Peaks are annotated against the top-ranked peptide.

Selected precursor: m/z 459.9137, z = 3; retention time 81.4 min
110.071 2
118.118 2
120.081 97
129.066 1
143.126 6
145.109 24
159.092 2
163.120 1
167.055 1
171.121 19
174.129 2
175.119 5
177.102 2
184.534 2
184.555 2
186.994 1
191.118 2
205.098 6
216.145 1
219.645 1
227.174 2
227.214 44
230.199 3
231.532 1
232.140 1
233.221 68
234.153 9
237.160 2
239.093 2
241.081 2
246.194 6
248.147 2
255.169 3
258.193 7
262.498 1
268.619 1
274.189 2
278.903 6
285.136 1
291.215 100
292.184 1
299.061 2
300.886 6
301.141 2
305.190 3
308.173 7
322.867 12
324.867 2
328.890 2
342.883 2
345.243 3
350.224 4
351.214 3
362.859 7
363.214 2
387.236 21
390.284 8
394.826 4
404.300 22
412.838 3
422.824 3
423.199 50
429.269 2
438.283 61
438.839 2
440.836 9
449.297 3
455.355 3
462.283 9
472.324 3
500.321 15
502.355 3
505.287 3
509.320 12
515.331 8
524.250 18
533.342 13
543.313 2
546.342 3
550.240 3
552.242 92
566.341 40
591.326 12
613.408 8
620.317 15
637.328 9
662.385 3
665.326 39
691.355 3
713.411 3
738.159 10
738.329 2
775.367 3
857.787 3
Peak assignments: 291.215 is y1; 438.283 is y2; 219.645 is y2^2+; 509.320 is y3; 566.341 is y4; 713.411 is y5; 308.173 is b1; 423.199 is b2; 552.242 is b3; 665.326 is b4; 274.189 is y1-NH3; 524.250 is a3; 637.328 is a4; 129.066 is int. GA; 177.102 is int. FG-CO; 205.098 is int. FG; 120.081 is imm F; 145.109 is whole tag
Hits:
1. (itraq4)-YN(deam)ELFGAFK(itraq4) (0.99)
Modifications: an iTRAQ 4-plex tag on the N-terminus, deamidation on N2 and an iTRAQ 4-plex tag on K9 | Chemical formula: C61[13C]6H96N12[15N]2O17 | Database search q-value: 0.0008 | Measured neutral mass: 1376.719 Da

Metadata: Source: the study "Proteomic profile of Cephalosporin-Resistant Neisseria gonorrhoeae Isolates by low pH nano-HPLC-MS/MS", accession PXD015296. The sample comes from Neisseria gonorrhoeae. The sample: material: cells; medium: GC agar; time: 20 h growth; extract: whole-cell lysate, tryptic peptides; itraq channels: reference strain ATCC 49226 (114) and three cephalosporin-resistant clinical isolates (115, 116, 117). Protease: trypsin. These spectra were measured on Q Exactive.